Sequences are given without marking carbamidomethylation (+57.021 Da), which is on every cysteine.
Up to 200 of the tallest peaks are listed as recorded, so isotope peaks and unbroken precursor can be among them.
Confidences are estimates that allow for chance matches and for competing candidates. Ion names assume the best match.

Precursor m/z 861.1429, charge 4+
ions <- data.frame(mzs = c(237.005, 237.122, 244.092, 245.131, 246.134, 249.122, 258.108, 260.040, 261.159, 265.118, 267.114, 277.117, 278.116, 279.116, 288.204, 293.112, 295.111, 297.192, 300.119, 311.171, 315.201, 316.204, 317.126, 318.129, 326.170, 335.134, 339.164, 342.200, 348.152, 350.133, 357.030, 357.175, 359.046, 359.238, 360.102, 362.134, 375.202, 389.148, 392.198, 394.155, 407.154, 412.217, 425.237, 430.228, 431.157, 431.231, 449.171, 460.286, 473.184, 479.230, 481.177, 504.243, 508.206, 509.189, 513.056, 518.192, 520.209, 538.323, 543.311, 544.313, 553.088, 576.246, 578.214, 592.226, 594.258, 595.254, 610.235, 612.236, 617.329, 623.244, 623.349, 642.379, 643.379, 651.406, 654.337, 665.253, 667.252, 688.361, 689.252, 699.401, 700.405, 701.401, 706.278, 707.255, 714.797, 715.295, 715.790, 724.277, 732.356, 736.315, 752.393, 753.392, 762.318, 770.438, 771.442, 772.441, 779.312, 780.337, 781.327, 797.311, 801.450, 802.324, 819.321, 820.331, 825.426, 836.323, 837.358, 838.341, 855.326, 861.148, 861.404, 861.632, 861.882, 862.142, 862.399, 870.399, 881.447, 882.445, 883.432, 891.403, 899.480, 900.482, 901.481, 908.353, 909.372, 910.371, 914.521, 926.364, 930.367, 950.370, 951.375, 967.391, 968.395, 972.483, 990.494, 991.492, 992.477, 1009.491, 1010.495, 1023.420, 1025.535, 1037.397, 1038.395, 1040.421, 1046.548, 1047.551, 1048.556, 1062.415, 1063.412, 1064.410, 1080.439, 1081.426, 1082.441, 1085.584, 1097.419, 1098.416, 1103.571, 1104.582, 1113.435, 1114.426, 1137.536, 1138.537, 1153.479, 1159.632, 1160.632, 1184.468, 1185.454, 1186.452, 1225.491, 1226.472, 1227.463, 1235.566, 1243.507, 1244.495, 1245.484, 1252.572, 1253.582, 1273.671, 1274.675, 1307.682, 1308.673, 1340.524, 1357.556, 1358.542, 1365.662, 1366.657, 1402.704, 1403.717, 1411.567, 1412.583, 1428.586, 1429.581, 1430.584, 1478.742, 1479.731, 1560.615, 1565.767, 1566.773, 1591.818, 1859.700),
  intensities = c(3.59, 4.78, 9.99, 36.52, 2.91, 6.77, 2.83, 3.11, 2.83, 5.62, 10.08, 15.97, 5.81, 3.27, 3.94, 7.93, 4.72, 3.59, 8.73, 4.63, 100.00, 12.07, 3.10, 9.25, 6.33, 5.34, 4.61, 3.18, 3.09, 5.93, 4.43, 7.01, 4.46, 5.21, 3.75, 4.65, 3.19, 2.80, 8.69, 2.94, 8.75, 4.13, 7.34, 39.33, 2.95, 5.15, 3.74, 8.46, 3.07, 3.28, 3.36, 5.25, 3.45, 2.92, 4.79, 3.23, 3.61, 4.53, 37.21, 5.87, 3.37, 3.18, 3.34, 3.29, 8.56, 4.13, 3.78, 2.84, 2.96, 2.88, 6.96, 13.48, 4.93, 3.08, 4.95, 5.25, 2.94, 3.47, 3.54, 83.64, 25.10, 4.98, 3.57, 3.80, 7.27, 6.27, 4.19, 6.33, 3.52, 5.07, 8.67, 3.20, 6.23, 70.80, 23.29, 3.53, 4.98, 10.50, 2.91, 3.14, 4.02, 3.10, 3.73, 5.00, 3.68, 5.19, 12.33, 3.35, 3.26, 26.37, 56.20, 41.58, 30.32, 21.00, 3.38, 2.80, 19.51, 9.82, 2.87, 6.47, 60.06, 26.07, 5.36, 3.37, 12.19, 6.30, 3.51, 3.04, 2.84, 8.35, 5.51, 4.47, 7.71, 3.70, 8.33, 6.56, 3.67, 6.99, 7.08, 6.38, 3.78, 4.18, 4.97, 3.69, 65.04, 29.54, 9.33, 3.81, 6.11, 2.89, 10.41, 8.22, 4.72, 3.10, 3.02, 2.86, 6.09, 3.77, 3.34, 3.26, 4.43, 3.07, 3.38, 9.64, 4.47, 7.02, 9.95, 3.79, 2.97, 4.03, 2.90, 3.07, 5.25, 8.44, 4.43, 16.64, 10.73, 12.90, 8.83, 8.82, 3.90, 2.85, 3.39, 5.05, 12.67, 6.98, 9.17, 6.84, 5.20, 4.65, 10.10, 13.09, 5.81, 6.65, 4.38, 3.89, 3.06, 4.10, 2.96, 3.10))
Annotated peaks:
mz,ion
237.122,internal TY-CO
244.092,internal EN
245.131,b2+
246.134,b2+ 13C
249.122,internal FE-CO
258.108,internal EAG
261.159,internal LF
265.118,internal TY
277.117,internal FE
279.116,internal MF
293.112,internal YE
297.192,y3-H2O+
300.119,internal TDT-H2O
315.201,y3+
316.204,y3+ 13C
317.126,internal NAM
318.129,internal TDT
326.170,internal IDP
335.134,internal NGY
339.164,internal ENL-H2O
348.152,internal FEA
350.133,internal FSD
357.175,internal ENL
375.202,internal NLF
392.198,b3+
407.154,internal YEN
412.217,y4-H2O+
425.237,internal VIDP
430.228,y4+
431.157,internal DWE
431.231,y4+ 13C
449.171,internal MTDT
479.230,b4+
481.177,internal MFSD
504.243,internal ENLF
509.189,internal DTYE
543.311,y5+
544.313,y5+ 13C
576.246,b5-H2O+
594.258,b5+
642.379,y6+
643.379,y6+ 13C
699.401,y7+
700.405,y7+ 13C
762.318,b6-H2O+
770.438,y8+
771.442,y8+ 13C
772.441,y8+ 13C2
780.337,b6+
899.480,y9+
900.482,y9+ 13C
901.481,y9+ 13C2
909.372,b7+
910.371,b7+ 13C
1023.420,b8+
1046.548,y10+
1047.551,y10+ 13C
1048.556,y10+ 13C2
1063.412,b9-NH3+
1064.410,b9-NH3+ 13C
1080.439,b9+
1159.632,y11+
1160.632,y11+ 13C
1225.491,b10-H2O+
1226.472,b10-NH3+
1243.507,b10+
1273.671,y12+
1274.675,y12+ 13C
1340.524,b11-NH3+
1357.556,b11+
1402.704,y13+
1403.717,y13+ 13C
1411.567,b12-NH3+
1428.586,b12+
1429.581,b12+ 13C
1430.584,b12+ 13C2
1565.767,y14+
1566.773,y14+ 13C
Candidate: IMFSDWENGYNAMTDTYENLFEAGVIDPAK
Match confidence: probable, 90%
Chemical formula: C154H221N35O51S2
Theoretical neutral mass: 3440.5217 Da
Precursor mass error: +6.0 ppm
Share of listed intensity explained: 57%
Order not shown by the fragments: I1-M2, M13-T16, P28-K30

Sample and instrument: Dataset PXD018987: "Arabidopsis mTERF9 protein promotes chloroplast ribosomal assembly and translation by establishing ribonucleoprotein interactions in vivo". The analysed material came from Arabidopsis thaliana. Digestion protease: trypsin. The mass spectrometer was Q Exactive.